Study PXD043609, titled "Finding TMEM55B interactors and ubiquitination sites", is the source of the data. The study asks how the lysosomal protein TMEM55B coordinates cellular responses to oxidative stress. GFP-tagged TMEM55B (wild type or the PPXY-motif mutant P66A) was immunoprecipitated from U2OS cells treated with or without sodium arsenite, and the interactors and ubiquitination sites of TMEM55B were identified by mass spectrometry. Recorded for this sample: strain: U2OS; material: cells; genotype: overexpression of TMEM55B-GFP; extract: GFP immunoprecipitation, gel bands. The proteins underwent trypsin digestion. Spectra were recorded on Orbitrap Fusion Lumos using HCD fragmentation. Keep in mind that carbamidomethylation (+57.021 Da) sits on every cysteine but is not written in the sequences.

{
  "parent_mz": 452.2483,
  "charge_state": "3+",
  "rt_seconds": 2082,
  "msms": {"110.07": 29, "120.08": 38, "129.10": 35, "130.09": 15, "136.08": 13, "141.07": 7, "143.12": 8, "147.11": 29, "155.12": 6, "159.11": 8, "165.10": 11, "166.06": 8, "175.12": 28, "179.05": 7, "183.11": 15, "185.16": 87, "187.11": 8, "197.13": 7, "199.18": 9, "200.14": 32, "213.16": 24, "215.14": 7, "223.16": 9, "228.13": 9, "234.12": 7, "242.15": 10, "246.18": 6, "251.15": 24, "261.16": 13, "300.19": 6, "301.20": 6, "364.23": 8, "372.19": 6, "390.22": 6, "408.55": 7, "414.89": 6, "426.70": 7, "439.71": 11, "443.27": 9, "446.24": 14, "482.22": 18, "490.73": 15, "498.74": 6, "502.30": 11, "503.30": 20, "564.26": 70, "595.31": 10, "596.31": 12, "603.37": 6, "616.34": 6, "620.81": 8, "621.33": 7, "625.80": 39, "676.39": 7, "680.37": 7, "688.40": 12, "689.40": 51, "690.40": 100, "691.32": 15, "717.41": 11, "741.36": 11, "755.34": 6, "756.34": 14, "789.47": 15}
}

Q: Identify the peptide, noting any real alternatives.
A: LHLLHSYMNVK
Confidence: 99%
Runners-up: nothing close

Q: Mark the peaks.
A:
* 129.10 = y1-H2O+
* 147.11 = y1+
* 110.07 = H immonium
* 251.15 = b2+
* 130.09 = y1-NH3+
* 136.08 = Y immonium
* 741.36 = y6+
* 439.71 = y7++
* 223.16 = a2+
* 364.23 = b3+
* 621.33 = y10++
* 246.18 = y2+